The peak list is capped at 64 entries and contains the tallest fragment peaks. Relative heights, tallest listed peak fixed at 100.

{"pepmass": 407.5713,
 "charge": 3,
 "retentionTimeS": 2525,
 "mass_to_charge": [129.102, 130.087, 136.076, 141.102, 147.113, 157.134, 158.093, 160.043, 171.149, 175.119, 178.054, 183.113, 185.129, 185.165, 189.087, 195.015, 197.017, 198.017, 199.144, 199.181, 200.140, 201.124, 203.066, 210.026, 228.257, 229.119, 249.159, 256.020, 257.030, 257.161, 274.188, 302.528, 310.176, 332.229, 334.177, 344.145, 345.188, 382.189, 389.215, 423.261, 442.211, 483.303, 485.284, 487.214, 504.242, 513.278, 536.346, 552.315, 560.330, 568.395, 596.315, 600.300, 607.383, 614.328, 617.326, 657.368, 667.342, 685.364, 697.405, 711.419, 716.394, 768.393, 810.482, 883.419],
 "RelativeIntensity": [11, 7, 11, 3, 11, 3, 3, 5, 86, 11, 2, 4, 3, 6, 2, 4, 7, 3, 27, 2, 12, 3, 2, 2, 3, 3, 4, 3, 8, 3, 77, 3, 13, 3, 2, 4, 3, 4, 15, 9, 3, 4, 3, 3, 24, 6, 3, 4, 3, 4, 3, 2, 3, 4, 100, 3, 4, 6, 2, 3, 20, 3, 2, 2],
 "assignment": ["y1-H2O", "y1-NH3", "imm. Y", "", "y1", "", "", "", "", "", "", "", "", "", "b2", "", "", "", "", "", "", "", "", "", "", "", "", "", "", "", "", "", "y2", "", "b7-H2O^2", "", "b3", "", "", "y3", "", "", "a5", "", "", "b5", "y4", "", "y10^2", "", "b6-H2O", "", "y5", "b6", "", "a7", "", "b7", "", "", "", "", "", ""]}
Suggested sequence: TSRPATAILYK, probability 0.99
Mods: none | Formula: C55H93N15O16 | Measured neutral mass: 1219.692 Da | Order not fixed by the main ion series: P4-A5
Another precursor seems to contribute: VVIDDVR, 2+, precursor 408.23. Ions: y1 = 175.119, b2 = 199.144, y2 = 274.188, y3 = 389.215, y4 = 504.242, y5 = 617.326, y6 = 716.394

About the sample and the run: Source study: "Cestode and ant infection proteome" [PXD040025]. Sample source (organism): Temnothorax nylanderi. The digest was prepared with trypsin. How were the spectra acquired? On Q Exactive HF, using HCD.